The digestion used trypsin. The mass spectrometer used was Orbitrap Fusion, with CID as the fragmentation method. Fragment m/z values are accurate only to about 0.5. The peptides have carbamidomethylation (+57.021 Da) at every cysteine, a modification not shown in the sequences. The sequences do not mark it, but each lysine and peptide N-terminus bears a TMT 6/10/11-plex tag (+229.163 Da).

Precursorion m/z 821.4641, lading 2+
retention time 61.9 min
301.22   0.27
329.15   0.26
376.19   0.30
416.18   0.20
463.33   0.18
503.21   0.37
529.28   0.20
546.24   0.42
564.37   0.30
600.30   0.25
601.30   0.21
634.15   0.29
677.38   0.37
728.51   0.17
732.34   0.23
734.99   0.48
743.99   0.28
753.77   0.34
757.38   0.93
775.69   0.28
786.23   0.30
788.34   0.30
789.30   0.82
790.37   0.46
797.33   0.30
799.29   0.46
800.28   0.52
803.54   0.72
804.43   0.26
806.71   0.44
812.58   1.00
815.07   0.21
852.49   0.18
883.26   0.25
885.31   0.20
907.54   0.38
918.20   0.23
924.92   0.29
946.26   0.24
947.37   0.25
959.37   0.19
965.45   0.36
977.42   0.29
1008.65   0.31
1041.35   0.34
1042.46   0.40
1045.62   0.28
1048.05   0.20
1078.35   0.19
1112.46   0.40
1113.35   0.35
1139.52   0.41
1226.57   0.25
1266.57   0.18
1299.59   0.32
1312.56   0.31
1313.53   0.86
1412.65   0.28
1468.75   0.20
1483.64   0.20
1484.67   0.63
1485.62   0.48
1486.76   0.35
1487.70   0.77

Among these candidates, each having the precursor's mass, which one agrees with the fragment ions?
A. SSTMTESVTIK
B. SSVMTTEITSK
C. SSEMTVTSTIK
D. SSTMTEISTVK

B.

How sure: high
Fragment matches:
| m/z | ion |
|---|---|
| 376.19 | y1 or a2 |
| 463.33 | y2 |
| 503.21 | b3 |
| 564.37 | y3 |
| 634.15 | b4 |
| 677.38 | y4 |
| 788.34 | y5-H2O |
| 812.58 | parent-H2O 2+ |
| 907.54 | y6 |
| 947.37 | b7-H2O |
| 965.45 | b7 |
| 1008.65 | y7 |
| 1139.52 | y8 |
| 1266.57 | b10 |